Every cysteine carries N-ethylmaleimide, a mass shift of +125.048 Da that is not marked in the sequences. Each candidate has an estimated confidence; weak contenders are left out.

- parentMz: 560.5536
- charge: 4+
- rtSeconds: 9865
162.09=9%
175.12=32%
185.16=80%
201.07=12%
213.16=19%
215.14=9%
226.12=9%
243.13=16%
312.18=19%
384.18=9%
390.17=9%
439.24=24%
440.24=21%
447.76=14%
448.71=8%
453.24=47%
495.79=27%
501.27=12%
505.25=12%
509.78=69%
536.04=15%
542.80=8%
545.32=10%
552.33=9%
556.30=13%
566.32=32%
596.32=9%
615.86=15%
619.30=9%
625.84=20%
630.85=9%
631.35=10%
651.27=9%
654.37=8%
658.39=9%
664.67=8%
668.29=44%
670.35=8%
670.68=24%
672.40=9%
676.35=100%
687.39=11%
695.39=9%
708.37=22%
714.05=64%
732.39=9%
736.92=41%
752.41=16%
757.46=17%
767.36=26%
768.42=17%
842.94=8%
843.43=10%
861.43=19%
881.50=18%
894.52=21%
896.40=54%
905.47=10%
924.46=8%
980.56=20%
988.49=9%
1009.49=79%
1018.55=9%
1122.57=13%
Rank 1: VLWRPLTNHLLEVCQHR
How sure: 99%
Calculated monoisotopic mass: 2238.1844 Da
Error: +0.4 ppm
Source protein: Protein MON2 homolog (mon2, Q9VLT1)
Residues: 789-805
Organism: Drosophila melanogaster
Matched peaks:
175.12: y1
312.18: y2
440.24: y3
668.29: y4
767.36: y5
384.18: y5^2+
896.40: y6
448.71: y6^2+
1009.49: y7
505.25: y7^2+
1122.57: y8
842.94: y13^2+
676.35: y15^3+
714.05: y16^3+
213.16: b2
980.56: b8
615.86: b10^2+
672.40: b11^2+
736.92: b12^2+
651.27: y4-NH3
185.16: a2
556.30: parent-NH3^4+
215.14: internal LT
243.13: internal LE
843.43: y13^2+ isotope

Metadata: Sample from Drosophila melanogaster. Experimental condition: strain: S2R+; material: cells; genotype: control knockdown (lacZ dsRNA). Peptides were generated by digestion with trypsin. Note that the data were acquired on Q Exactive Plus with HCD fragmentation.